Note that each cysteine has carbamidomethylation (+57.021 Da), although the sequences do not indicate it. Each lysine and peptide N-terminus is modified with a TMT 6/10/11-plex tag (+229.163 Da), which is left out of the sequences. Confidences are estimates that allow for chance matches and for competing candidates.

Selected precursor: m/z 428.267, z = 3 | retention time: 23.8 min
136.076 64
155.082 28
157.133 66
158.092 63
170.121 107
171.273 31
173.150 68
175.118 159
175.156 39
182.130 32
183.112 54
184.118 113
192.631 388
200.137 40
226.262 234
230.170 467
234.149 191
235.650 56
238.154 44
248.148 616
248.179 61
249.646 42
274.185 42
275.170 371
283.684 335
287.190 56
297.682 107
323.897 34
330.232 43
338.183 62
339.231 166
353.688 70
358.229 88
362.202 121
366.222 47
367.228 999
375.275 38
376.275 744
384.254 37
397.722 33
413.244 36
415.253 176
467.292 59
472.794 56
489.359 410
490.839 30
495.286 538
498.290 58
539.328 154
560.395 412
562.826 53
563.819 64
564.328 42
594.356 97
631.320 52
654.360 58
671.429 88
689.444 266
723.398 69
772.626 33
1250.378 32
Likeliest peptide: HQVEALK - 0.99
Mods: only the fixed ones | Chemical formula: C52[13C]8H101N13[15N]2O15 | Calculated monoisotopic mass: 1281.7811 Da | Backbone bonds with an ion: 6 of 6 | From protein: Transmembrane and coiled-coil domain-containing protein 3 (TMCO3, Q6UWJ1) | Protein positions: 162-168 | Neutral mass: 1281.779 Da
Peak labels: b1 at 367.228, y1 at 376.275, b2++ at 248.148, b2 at 495.286, tag ion at 230.170, y3 at 560.395, y2 at 489.359, y4 at 689.444, a1 at 339.231, b4++ at 362.202, b1++ at 184.118, b3++ at 297.682, b3 at 594.356, y4-H2O at 671.429, b4-NH3++ at 353.688, b4 at 723.398, a2 at 467.292, b5++ at 397.722

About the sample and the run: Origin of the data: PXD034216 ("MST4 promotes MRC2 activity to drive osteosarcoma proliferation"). Derived from Homo sapiens. The enzyme used for digestion was trypsin. The fragmentation method was HCD, and the measurements were made on Orbitrap Fusion.